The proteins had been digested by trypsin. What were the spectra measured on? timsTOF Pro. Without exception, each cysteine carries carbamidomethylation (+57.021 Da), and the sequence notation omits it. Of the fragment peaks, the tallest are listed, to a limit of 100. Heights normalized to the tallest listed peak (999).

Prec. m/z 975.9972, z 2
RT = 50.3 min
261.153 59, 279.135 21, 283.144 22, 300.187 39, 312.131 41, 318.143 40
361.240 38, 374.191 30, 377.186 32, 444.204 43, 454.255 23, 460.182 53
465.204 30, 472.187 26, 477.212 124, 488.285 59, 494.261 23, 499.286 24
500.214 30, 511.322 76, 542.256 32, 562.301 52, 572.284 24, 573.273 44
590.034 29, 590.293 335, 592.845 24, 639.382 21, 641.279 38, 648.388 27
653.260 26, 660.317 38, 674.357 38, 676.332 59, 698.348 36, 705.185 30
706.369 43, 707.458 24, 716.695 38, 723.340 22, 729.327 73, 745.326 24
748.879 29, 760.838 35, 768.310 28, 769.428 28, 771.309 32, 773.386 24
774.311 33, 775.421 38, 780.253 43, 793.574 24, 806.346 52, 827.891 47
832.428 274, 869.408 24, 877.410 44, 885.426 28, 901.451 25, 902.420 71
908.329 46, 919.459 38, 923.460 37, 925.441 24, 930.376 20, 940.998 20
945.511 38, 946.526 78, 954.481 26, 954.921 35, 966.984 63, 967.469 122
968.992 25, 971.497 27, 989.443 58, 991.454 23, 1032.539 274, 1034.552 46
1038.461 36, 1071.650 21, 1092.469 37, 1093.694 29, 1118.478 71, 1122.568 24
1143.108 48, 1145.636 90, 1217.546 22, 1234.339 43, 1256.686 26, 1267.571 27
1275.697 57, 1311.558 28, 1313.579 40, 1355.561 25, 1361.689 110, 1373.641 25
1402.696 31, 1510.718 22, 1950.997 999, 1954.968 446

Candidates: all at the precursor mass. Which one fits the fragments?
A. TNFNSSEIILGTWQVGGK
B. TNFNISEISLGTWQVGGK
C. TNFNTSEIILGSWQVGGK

The answer is B, TNFNISEISLGTWQVGGK. Matched b and y ions per candidate: 7 for A, 12 for B and 4 for C.

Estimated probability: 0.99
What each peak is:
y(3)	261.153
b(4)-NH3	460.182
b(4)	477.212
y(5)	488.285
a(5)	562.301
b(5)-H2O	572.284
b(5)-NH3	573.273
b(5)	590.293
y(6)	674.357
y(7)	775.421
y(8)	832.428
b(8)-H2O	901.451
b(8)-NH3	902.420
b(8)	919.459
y(9)	945.511
p-H2O 2+	966.984
p-NH3 2+	967.469
b(9)-NH3	989.443
y(10)	1032.539
y(11)	1145.636
y(12)-H2O	1256.686
y(13)	1361.689
p	1950.997